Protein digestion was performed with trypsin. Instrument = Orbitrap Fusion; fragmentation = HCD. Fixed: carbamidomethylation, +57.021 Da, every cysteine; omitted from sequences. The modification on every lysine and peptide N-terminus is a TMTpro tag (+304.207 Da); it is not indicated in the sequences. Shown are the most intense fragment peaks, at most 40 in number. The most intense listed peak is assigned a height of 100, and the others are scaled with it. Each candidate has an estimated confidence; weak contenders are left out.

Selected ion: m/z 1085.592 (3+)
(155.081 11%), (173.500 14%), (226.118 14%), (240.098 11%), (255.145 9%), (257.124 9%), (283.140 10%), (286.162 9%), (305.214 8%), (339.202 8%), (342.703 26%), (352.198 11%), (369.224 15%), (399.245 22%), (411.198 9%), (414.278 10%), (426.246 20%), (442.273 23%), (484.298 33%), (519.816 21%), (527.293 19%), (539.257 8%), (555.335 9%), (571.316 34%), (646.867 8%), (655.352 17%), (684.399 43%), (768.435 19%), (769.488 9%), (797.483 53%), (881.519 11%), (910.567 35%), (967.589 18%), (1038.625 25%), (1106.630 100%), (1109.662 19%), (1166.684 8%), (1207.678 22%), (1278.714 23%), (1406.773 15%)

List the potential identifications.
HELLLGAAGSGPGAGQQQATPGALLQTGPPR - 99%

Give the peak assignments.
y3+ = 369.22, y4+ = 426.25, y5+ = 527.29, y6+ = 655.35, y7+ = 768.44, y8+ = 881.52, y11+ = 1106.63, y12+ = 1207.68, y13+ = 1278.71, y14+ = 1406.77, b1+ = 442.27, b2+ = 571.32, b2++ = 286.16, b3+ = 684.40, b3++ = 342.70, b4+ = 797.48, b4++ = 399.25, b5+ = 910.57, b6+ = 967.59, b6++ = 484.30, b7+ = 1038.63, b7++ = 519.82, b8+ = 1109.66, b8++ = 555.34, b9+ = 1166.68, y2-NH3+ = 255.15, y3-NH3+ = 352.20, b11-H2O++ = 646.87, a1+ = 414.28, a4+ = 769.49, int(GP) = 155.08, int(PGA) = 226.12, int(QQ) = 257.12, int(GPGA) = 283.14, int(PGAL) = 339.20, int(PGAGQ) = 411.20, int(PGAGQQ) = 539.26, cleaved tag = 305.21

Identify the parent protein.
U5 small nuclear ribonucleoprotein 40 kDa protein (Snrnp40, D4A944), residues 64 to 94.

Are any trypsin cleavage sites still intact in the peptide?
No site was missed.

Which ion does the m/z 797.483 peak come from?
The m/z 797.483 peak is b4+, meaning the first 4 residues (HELL), charge 1+.